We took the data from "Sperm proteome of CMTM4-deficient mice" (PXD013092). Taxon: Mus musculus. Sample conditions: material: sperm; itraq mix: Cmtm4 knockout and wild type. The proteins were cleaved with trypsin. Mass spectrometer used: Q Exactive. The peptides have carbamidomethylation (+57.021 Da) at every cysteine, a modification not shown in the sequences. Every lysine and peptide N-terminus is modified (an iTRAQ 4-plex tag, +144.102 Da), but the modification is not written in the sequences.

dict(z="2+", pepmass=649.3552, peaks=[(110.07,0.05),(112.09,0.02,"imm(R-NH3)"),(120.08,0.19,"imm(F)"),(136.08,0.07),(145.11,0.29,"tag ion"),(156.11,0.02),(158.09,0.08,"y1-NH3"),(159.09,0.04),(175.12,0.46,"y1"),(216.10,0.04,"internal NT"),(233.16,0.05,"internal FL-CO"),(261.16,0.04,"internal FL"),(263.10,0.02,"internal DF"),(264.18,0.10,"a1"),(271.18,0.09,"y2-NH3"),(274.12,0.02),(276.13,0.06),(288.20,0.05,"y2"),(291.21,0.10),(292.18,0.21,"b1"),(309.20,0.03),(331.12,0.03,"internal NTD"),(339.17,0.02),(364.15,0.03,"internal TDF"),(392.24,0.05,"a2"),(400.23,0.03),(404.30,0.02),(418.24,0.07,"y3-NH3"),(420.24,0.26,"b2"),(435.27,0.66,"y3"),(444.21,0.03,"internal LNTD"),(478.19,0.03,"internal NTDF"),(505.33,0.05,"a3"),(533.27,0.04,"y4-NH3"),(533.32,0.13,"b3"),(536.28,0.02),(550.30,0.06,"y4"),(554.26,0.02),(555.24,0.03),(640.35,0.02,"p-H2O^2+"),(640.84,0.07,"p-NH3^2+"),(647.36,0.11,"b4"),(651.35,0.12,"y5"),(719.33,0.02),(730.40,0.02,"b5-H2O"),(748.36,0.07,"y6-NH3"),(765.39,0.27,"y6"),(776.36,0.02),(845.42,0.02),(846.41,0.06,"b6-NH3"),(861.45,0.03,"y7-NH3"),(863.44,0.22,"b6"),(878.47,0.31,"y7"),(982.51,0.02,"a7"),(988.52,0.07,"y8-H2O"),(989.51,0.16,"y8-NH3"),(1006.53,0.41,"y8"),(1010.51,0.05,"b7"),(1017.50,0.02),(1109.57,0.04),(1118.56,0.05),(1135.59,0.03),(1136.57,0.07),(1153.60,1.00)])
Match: FQLNTDFLR - very high, 99%
Modifications: only the fixed ones
Monoisotopic mass: 1296.6948 Da
Precursor error: +0.8 ppm
Protein: Bactericidal permeability-increasing protein (Bpi, Q67E05)
Residues: 317-325
Species: Mus musculus
Order not shown by the fragments: none